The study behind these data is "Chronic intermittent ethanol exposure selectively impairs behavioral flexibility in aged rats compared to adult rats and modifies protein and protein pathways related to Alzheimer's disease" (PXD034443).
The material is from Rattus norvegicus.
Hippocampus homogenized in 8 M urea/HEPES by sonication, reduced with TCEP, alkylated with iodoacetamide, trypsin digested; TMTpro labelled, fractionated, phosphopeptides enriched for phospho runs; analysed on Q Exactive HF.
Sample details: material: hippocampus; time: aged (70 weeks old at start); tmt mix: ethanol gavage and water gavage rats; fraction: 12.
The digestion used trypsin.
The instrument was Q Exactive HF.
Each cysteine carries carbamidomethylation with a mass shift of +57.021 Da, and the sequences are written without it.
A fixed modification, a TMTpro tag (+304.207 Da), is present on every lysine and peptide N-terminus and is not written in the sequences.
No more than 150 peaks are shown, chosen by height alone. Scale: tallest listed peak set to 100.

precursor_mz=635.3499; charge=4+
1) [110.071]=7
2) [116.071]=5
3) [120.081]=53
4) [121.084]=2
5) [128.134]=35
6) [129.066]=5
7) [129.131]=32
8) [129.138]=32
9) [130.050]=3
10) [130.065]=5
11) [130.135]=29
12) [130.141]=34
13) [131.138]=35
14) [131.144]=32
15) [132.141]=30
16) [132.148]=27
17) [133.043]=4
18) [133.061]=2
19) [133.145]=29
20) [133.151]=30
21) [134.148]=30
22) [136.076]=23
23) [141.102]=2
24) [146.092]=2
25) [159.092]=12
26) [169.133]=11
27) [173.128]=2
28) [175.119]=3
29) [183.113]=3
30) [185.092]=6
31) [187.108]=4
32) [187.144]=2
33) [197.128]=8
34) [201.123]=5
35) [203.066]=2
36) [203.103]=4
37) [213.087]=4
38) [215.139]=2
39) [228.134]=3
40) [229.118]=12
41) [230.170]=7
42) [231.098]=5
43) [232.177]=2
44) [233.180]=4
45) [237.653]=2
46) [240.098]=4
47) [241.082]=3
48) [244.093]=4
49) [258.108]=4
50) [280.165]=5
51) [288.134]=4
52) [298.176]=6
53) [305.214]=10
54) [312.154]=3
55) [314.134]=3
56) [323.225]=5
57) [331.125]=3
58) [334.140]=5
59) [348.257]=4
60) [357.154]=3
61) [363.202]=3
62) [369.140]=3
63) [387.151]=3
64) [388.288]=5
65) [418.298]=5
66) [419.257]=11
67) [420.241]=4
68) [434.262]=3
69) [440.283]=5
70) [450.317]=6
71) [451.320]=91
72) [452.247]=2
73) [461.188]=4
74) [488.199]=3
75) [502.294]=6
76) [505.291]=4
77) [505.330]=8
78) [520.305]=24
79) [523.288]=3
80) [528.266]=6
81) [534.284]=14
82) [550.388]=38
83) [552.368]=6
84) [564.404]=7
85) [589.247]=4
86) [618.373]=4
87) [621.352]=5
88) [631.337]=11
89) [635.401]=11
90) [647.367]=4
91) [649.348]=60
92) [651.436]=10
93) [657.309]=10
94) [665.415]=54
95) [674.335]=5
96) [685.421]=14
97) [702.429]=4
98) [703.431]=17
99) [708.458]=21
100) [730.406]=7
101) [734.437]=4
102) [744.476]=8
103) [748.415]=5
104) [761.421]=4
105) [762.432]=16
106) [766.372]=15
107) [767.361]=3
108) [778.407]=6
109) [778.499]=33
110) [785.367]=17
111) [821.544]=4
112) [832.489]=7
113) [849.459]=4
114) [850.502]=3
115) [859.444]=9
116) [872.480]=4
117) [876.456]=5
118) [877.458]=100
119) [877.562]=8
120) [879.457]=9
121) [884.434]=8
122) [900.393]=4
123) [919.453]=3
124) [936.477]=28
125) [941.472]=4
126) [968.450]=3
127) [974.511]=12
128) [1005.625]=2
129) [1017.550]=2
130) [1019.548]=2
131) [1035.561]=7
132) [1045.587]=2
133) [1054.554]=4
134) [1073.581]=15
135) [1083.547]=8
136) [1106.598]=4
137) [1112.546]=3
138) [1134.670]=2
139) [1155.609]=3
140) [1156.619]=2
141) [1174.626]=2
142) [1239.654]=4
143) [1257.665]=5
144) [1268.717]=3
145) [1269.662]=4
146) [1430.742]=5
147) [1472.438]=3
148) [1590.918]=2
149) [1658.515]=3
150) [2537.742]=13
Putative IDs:
1) NTELDPVTTEEQVLDVK: 99%
Modifications: only the fixed ones | Calculated monoisotopic mass: 2537.3722 Da | Cleavages seen: 15 of 16 | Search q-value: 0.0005 | Source protein: Mitofusin-2 (Mfn2, Q8R500) | Location: 63-79 | Observed mass: 2537.370 Da
Identified fragments: reporter = 128.13; reporter = 129.13; reporter = 129.14; reporter = 130.14; reporter = 130.14; reporter = 131.14; reporter = 131.14; reporter = 132.14; reporter = 132.15; reporter = 133.15; reporter = 133.15; reporter = 134.15; internal PV-28 = 169.13; internal VT-28 = 173.13; internal VT-18 = 183.11; internal DP-28 = 185.09; internal PV = 197.13; internal VT = 201.12; internal TT = 203.10; internal DP = 213.09; internal QV = 228.13; internal LD = 229.12; internal TE = 231.10; internal EQ-18 = 240.10; internal EQ = 258.11; internal PVT-18 = 280.17; internal PVT = 298.18; whole tag = 305.21; internal DPV = 312.15; internal EEQ-18 = 369.14; internal EEQ = 387.15; b1 = 419.26; y1 = 451.32; internal TTEE = 461.19; internal TEEQ = 488.20; b2-18 = 502.29; b2 = 520.31; internal PVTTE = 528.27; y2 = 550.39; a3 = 621.35; b3-18 = 631.34; b3 = 649.35; internal PVTTEE = 657.31; y3 = 665.42; a4 = 734.44; b4 = 762.43; y4 = 778.50; a5 = 849.46; b5-18 = 859.44; b5 = 877.46; y5 = 877.56; b6 = 974.51; y6 = 1005.63; a7 = 1045.59; b7 = 1073.58; y7 = 1134.67; b8 = 1174.63; b9-18 = 1257.67
Looks chimeric with: M[Oxidation]AENLGFLGSLK, 3+, precursor 635.37. Ions: b2 = 523.29; y2 = 564.40; y3 = 651.44; y4 = 708.46; b4 = 766.37; y5 = 821.54; b5 = 879.46; b6 = 936.48; b7 = 1083.55